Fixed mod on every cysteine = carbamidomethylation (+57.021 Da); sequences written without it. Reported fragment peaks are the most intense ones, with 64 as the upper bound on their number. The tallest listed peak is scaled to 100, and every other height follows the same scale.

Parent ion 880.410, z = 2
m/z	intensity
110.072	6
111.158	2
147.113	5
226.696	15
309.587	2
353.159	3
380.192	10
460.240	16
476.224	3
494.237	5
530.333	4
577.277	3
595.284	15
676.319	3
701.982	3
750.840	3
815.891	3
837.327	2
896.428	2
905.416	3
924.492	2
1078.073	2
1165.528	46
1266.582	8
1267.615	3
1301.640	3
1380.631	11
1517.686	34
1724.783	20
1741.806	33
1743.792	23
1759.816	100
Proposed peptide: ELHNTPYGTASEPSEK 99%
Chemical formula: C75H114N20O29
Calculated monoisotopic mass: 1758.8061 Da
Share of listed intensity explained: 70%
Cleavages seen: 9 of 15
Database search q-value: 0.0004
Observed mass: 1758.805 Da
Explained peaks: precursor at 1759.816, y11 at 1165.528, y14 at 1517.686, y4 at 460.240, b5 at 595.284, y13 at 1380.631, b3 at 380.192, y12 at 1266.582, immonium H at 110.072, b4 at 494.237, y1 at 147.113, b5-18 at 577.277, y14-17^2+ at 750.840, b4-18 at 476.224, int. HNT at 353.159, y9 at 905.416, y15^2+ at 815.891, y6 at 676.319

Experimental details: Derived from Homo sapiens. Sample conditions: material: cell lysate immunoprecipitate; genotype: USP20-Flag overexpression; treatment: anti-Flag (USP20-Flag) pull-down. Digestion enzyme: trypsin. Spectrometer: Orbitrap Exploris 480. The peak lists were processed by MaxQuant, which moves fragments of known charge to their 1+ m/z.